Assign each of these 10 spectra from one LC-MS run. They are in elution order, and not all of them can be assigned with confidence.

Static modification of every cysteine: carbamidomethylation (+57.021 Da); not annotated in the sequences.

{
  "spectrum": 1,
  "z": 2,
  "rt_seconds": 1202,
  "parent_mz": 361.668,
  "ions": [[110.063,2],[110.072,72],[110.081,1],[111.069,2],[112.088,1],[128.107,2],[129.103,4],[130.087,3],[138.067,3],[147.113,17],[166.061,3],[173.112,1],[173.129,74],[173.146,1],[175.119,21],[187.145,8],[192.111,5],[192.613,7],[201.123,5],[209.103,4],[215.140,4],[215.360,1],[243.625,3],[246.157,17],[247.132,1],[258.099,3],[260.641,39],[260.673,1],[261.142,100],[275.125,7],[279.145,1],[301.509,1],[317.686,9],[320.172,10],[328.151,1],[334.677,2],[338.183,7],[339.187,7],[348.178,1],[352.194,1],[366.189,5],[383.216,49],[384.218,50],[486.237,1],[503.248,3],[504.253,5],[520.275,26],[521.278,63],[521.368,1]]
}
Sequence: none found
Neutral mass: 721.321 Da

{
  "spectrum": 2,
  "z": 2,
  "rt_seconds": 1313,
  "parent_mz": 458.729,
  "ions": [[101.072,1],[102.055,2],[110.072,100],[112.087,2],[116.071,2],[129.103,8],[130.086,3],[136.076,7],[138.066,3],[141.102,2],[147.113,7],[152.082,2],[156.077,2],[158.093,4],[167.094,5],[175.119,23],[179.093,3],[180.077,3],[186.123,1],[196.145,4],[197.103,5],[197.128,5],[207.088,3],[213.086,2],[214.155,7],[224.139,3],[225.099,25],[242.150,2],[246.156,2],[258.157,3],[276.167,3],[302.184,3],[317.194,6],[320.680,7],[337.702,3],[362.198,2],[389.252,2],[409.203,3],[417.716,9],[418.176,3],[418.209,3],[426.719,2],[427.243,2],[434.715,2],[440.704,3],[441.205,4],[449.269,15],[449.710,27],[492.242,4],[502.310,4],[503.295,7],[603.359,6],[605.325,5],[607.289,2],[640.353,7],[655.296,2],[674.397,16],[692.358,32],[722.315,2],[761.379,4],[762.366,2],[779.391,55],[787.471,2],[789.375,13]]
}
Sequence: HSSLSTER
Conf.: 90%
Theoretical neutral mass: 915.4410 Da | Matched intensity: 53% | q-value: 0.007 | Taxon: Gallus gallus | Neutral mass: 915.443 Da
Fragment ions: y1 = 175.119, y4 = 492.242, y5 = 605.325, y6 = 692.358, y7 = 779.391, b2 = 225.099, y1-NH3 = 158.093, y7-H2O = 761.379, y7-NH3 = 762.366, b2-H2O = 207.088, a2 = 197.103, Imm-E = 102.055, Imm-H = 110.072, Imm-R-NH3 = 112.087

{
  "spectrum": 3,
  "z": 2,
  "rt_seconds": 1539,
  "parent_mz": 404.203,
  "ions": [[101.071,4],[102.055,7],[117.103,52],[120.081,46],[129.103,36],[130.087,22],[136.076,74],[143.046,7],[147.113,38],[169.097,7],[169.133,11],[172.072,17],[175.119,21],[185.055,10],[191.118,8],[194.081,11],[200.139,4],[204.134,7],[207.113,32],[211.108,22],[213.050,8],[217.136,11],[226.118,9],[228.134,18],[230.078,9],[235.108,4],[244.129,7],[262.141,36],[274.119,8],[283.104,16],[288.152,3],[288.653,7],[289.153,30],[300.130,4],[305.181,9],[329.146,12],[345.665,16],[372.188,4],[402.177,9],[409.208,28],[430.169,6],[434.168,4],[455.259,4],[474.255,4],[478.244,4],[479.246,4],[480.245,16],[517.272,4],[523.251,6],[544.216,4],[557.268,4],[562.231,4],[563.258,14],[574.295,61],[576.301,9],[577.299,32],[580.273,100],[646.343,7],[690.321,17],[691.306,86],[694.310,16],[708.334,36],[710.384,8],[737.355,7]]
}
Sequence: VQGNFDK
Conf.: 98%
Theoretical neutral mass: 806.3923 Da | Matched intensity: 48% | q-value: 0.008 | Taxon: Gallus gallus | Neutral mass: 806.391 Da
Fragment ions: y1 = 147.113, y2 = 262.141, y3 = 409.208, y4 = 523.251, y5 = 580.273, y6 = 708.334, b2 = 228.134, y1-H2O = 129.103, y1-NH3 = 130.087, y2-H2O = 244.129, y6-H2O = 690.321, y6-NH3 = 691.306, y6-H2O²⁺ = 345.665, b2-NH3 = 211.108, a2 = 200.139, internal GN = 172.072, internal QGN = 300.130, internal GNFD = 434.168, Imm-Q = 101.071, Imm-F = 120.081

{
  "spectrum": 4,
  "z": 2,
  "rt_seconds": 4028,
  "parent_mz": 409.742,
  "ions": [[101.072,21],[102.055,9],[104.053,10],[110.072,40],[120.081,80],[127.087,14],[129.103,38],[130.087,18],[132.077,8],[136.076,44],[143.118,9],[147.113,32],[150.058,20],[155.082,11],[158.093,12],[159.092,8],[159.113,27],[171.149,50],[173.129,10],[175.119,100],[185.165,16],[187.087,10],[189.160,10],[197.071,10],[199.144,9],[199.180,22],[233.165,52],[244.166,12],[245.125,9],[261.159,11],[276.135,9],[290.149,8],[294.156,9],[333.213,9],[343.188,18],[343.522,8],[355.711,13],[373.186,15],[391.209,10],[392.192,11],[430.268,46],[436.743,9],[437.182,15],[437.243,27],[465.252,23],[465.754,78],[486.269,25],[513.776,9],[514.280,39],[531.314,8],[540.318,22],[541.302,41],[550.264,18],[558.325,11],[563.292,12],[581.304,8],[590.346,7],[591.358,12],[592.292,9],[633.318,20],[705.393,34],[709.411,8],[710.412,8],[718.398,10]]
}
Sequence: LFQSVPK
Conf.: 50%
Next best: IFGAPSVK (prob. 20%)
Neutral mass: 817.469 Da
Fragment ions (top candidate): y1 = 147.113, y2 = 244.166, y4 = 430.268, y5 = 558.325, y6 = 705.393, b2 = 261.159, y1-H2O = 129.103, y1-NH3 = 130.087, y5-H2O = 540.318, y5-NH3 = 541.302, a2 = 233.165, Imm-Q = 101.072, Imm-F = 120.081

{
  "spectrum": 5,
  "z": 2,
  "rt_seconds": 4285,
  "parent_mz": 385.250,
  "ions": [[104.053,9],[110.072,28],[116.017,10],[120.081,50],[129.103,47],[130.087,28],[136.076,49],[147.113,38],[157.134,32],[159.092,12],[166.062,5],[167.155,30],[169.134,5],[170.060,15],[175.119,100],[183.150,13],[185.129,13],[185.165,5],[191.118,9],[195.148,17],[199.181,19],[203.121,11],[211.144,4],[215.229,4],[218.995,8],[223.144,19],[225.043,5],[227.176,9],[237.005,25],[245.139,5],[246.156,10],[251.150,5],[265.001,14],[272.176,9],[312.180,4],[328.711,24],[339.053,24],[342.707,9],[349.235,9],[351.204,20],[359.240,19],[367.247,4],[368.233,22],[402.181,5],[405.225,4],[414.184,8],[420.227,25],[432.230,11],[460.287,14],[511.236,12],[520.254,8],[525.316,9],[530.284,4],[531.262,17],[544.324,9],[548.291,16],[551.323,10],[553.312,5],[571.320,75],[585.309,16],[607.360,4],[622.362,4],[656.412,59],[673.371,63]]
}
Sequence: unknown
Neutral mass: 768.485 Da

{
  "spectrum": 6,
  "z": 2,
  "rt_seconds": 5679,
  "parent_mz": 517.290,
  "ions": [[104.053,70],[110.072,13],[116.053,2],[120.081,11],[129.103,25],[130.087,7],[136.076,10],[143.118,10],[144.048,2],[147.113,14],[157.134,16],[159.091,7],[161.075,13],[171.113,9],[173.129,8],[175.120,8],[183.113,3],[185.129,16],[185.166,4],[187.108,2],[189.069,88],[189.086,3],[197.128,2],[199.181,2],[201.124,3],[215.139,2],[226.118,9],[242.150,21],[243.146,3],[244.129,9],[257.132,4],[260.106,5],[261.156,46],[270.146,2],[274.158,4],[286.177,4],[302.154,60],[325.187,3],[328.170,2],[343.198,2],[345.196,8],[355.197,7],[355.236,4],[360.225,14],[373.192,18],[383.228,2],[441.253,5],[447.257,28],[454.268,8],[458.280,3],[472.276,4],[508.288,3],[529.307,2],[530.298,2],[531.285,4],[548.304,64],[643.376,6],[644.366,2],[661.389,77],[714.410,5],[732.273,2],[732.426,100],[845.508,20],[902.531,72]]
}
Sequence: MGLALTSVNK
Conf.: 98%
Theoretical neutral mass: 1032.5638 Da | Matched intensity: 86% | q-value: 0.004 | Taxon: Gallus gallus | Neutral mass: 1032.565 Da
Fragment ions: y1 = 147.113, y2 = 261.156, y3 = 360.225, y4 = 447.257, y5 = 548.304, y6 = 661.389, y7 = 732.426, y8 = 845.508, y9 = 902.531, b2 = 189.069, b3 = 302.154, b4 = 373.192, y1-H2O = 129.103, y1-NH3 = 130.087, y2-H2O = 243.146, y2-NH3 = 244.129, y3-NH3 = 343.198, y5-H2O = 530.298, y6-H2O = 643.376, y6-NH3 = 644.366, y7-H2O = 714.410, a2 = 161.075, a3 = 274.158, a4 = 345.196, precursor-H2O²⁺ = 508.288, internal GL-CO = 143.118, internal LA-CO = 157.134, internal GL = 171.113, internal LA = 185.129, internal SV = 187.108, internal TS = 189.086, internal LT-H2O = 197.128, internal LT = 215.139, internal GLA = 242.150, internal ALT = 286.177, internal GLAL = 355.236, Imm-M = 104.053

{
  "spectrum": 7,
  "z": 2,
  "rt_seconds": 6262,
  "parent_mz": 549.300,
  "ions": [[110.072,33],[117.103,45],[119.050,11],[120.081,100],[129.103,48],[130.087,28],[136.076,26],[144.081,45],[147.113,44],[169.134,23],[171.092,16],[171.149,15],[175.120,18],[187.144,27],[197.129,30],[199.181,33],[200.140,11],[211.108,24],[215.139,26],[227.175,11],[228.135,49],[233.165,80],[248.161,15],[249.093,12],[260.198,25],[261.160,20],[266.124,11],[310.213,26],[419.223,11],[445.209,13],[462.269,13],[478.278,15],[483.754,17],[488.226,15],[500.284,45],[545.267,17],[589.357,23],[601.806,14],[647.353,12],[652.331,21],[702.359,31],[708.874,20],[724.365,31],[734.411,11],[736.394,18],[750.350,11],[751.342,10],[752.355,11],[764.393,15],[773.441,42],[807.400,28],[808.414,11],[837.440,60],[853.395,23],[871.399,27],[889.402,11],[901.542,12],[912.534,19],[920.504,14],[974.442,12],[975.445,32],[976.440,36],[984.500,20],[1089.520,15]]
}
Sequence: LFTM(ox)TVELK
Conf.: 90%
Theoretical neutral mass: 1096.5838 Da | Matched intensity: 35% | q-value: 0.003 | Taxon: Gallus gallus | Neutral mass: 1096.585 Da
Fragment ions: y1 = 147.113, y2 = 260.198, y5 = 589.357, y6 = 736.394, y7 = 837.440, y7²⁺ = 419.223, y8 = 984.500, b2 = 261.160, y1-H2O = 129.103, y1-NH3 = 130.087, y7-CH4SO = 773.441, y8-CH4SO = 920.504, y8-H2O²⁺ = 483.754, a2 = 233.165, Imm-F = 120.081

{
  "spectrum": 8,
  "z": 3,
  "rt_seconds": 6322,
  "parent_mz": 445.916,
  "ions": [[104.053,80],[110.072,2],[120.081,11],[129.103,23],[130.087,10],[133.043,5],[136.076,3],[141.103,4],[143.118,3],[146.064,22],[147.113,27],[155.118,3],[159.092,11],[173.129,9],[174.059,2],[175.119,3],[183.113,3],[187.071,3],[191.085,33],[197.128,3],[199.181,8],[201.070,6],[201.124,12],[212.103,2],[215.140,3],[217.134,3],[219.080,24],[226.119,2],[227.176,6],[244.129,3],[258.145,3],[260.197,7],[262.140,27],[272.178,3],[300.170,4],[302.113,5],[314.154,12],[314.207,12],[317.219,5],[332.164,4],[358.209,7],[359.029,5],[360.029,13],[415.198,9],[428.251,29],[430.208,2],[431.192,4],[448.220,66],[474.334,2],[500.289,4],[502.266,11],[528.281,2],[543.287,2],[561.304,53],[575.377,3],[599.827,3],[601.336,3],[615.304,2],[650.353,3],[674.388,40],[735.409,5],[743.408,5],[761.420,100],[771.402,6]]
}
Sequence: KEPFVCTTLLK
Conf.: 90%
Theoretical neutral mass: 1334.7268 Da | Matched intensity: 14% | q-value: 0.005 | Taxon: Gallus gallus | Neutral mass: 1334.726 Da
Fragment ions: y1 = 147.113, y2 = 260.197, y4 = 474.334, y5 = 575.377, y6 = 735.409, b2 = 258.145, b4 = 502.266, b5 = 601.336, y1-H2O = 129.103, y1-NH3 = 130.087, Imm-F = 120.081, Imm-C(cam) = 133.043

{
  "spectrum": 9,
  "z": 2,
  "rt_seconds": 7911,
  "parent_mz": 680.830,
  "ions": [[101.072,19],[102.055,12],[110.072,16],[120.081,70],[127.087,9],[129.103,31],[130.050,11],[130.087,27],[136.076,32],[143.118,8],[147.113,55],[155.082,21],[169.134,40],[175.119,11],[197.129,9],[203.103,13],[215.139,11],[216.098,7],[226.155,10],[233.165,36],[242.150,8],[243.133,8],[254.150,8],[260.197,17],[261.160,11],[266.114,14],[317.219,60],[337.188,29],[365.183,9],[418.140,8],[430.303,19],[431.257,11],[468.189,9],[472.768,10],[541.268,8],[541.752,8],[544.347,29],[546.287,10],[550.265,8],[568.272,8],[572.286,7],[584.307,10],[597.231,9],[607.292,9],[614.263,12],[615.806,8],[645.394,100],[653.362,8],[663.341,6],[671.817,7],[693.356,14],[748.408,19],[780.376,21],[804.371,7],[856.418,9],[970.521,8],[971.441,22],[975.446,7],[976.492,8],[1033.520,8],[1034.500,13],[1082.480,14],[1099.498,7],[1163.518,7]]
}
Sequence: no confident match
Neutral mass: 1359.645 Da

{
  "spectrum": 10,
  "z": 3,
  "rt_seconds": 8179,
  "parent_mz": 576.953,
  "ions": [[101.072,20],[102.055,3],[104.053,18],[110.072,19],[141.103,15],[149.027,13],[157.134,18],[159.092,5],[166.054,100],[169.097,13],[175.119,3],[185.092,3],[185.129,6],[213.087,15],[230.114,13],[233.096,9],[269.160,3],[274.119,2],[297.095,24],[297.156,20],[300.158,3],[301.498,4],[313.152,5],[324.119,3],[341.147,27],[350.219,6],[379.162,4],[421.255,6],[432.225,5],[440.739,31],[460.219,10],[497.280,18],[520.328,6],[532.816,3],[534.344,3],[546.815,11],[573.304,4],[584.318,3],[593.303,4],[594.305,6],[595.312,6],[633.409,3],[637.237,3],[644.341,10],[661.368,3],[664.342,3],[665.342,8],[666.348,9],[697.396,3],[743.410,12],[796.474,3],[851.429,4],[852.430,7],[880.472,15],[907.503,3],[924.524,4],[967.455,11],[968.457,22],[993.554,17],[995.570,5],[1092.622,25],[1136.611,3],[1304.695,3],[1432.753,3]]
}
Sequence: none found
Neutral mass: 1727.837 Da

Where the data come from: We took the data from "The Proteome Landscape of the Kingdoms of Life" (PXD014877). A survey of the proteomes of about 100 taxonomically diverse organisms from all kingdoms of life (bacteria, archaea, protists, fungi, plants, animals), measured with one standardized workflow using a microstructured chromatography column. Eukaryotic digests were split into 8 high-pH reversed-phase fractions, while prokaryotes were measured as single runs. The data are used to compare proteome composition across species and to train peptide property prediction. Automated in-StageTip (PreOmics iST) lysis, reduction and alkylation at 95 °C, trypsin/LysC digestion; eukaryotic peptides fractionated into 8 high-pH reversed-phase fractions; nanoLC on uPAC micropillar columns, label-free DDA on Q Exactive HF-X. Recorded for this sample: organism: Gallus gallus; fraction: high-pH fraction 7. The digesting enzyme was trypsin. The technique used to fragment the peptides was HCD.